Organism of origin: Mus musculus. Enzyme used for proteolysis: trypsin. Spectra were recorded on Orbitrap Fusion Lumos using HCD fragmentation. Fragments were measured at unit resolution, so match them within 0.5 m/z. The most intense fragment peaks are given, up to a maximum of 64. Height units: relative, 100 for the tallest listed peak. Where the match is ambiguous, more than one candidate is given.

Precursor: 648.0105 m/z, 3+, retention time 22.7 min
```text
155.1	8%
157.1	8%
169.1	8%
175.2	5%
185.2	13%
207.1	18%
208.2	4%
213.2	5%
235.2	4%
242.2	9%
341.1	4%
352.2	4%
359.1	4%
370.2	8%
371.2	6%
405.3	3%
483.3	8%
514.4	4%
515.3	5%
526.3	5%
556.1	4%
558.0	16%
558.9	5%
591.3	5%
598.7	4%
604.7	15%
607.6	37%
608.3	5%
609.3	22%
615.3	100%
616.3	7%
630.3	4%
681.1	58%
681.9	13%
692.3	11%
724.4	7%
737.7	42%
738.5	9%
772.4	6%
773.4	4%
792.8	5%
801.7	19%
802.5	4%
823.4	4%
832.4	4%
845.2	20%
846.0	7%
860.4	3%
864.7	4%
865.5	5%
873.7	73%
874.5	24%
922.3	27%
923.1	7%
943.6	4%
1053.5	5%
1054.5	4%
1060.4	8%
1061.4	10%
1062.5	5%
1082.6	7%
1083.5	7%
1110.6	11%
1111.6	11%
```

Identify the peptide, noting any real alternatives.
1) VPGSQLFVSSQAPERPSR (0.99)

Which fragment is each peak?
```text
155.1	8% ?
157.1	8% y1-H2O
169.1	8% a2
175.2	5% y1
185.2	13% ?
207.1	18% ?
208.2	4% ?
213.2	5% ?
235.2	4% ?
242.2	9% ?
341.1	4% ?
352.2	4% ?
359.1	4% y3
370.2	8% ?
371.2	6% ?
405.3	3% ?
483.3	8% ?
514.4	4% y9++
515.3	5% y4
526.3	5% ?
556.1	4% ?
558.0	16% y10++
558.9	5% ?
591.3	5% ?
598.7	4% ?
604.7	15% ?
607.6	37% y11++
608.3	5% ?
609.3	22% ?
615.3	100% y17+++
616.3	7% ?
630.3	4% ?
681.1	58% y12++
681.9	13% ?
692.3	11% ?
724.4	7% y6-NH3
737.7	42% y13++
738.5	9% ?
772.4	6% ?
773.4	4% ?
792.8	5% ?
801.7	19% y14++
802.5	4% ?
823.4	4% ?
832.4	4% ?
845.2	20% y15++
846.0	7% ?
860.4	3% ?
864.7	4% ?
865.5	5% ?
873.7	73% y16++
874.5	24% ?
922.3	27% y17++
923.1	7% ?
943.6	4% ?
1053.5	5% ?
1054.5	4% ?
1060.4	8% ?
1061.4	10% ?
1062.5	5% ?
1082.6	7% ?
1083.5	7% ?
1110.6	11% ?
1111.6	11% ?
```

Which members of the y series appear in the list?
y1, y3, y4, y9, y10, y11, y12, y13, y14, y15, y16 and y17.